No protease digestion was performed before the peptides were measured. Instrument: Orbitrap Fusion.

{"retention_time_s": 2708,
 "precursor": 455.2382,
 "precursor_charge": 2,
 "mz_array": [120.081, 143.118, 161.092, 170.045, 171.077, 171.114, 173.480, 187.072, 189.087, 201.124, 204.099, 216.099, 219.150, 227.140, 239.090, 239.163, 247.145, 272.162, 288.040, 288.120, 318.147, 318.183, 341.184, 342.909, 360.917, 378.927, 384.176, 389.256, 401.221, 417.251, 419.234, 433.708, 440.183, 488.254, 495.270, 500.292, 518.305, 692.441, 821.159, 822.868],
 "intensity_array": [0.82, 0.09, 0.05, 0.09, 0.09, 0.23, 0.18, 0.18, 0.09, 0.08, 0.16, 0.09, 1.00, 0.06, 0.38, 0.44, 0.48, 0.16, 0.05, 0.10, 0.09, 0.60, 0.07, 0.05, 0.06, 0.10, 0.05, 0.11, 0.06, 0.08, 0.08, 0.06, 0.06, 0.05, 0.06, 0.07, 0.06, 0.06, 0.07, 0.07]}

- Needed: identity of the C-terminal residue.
  A = alanine.

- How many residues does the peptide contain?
  The peptide has 9 residues.

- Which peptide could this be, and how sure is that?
  FVAVTSTNA [99%]

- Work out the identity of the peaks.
  204.099 y2
247.145 b2
318.183 b3
417.251 b4
518.305 b5
187.072 y2-NH3
288.120 y3-NH3
500.292 b5-H2O
219.150 a2
389.256 a4
143.118 int. VA-CO
161.092 int. TS-CO
171.077 int. TS-H2O
171.114 int. VA
189.087 int. TS
201.124 int. VT
216.099 int. TN
272.162 int. AVT
120.081 F immonium

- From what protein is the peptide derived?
  Dihydropyrimidinase-related protein 1 (CRMP1, Q14194), residues 380 to 388 (shared; other genes: 4).

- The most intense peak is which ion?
  You are looking at a2 at m/z 219.150, which corresponds to the first 2 residues (FV), charge 1+, minus CO.

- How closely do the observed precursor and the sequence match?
  Taking 455.2374 as the calculated m/z, the error equals +1.6 ppm.